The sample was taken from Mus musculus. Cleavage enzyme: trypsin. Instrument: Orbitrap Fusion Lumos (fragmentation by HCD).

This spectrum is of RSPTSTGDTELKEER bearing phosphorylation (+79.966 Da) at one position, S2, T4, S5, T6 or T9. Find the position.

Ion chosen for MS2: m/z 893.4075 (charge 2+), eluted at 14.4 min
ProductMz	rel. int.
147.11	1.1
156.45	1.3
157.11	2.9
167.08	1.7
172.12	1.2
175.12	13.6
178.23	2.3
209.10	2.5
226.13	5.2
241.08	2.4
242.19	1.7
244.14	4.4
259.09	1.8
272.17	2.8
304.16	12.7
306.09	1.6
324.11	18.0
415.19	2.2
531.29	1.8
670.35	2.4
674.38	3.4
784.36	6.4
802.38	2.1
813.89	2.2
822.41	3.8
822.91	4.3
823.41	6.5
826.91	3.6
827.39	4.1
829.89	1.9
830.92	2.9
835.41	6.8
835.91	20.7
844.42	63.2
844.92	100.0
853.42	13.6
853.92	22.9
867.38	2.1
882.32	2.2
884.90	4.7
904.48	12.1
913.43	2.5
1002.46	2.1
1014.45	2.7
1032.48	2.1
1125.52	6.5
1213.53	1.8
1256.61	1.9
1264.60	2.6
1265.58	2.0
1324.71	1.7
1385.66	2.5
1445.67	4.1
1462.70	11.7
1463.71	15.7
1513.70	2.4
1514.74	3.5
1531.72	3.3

The modification is assigned to S2: RS(+79.97)PTSTGDTELKEER. S2 accounts for b2 at 324.11 and y13 at 1462.70, which T4 cannot do. Localization to S2 is in line with b2 at 324.11, y11 at 1264.60 and y13 at 1462.70; localization to S5 is not. Ion evidence (b2 at 324.11, y11 at 1264.60 and y13 at 1462.70) fits S2, not T6.

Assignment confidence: 0.99
Fragment annotation:
m/z 157.11: y1-H2O
m/z 175.12: y1
m/z 226.13: b2-H3PO4
m/z 304.16: y2
m/z 306.09: b2-H2O
m/z 324.11: b2
m/z 415.19: y3-H2O
m/z 674.38: y5
m/z 784.36: b8-H3PO4
m/z 844.42: precursor-H3PO4 2+
m/z 844.92: precursor-H3PO4 2+ iso1
m/z 884.90: precursor-NH3 2+
m/z 904.48: y7
m/z 1014.45: b10-H3PO4
m/z 1264.60: y11
m/z 1445.67: y13-NH3
m/z 1462.70: y13
m/z 1463.71: y13 iso1
m/z 1513.70: b14-H3PO4
m/z 1531.72: y14-H3PO4